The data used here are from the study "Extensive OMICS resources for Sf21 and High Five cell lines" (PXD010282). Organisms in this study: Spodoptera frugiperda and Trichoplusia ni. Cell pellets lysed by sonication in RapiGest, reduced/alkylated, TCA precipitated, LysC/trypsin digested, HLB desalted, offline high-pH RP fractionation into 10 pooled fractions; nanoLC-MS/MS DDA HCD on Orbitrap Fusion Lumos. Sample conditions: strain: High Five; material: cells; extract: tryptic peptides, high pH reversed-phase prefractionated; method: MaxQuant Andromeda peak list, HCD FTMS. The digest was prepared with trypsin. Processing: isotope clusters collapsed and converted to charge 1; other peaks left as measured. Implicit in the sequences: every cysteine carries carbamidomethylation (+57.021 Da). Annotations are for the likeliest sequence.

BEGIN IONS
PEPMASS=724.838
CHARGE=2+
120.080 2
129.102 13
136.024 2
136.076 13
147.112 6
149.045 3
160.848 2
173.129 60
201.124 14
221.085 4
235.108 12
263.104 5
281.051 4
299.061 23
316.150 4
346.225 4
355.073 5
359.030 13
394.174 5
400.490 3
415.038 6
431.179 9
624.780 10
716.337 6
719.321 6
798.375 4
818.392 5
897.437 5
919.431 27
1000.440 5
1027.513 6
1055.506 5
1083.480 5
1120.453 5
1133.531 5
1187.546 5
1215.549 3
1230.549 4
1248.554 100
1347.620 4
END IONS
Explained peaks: none made
Best match: unidentified
Measured neutral mass: 1447.661 Da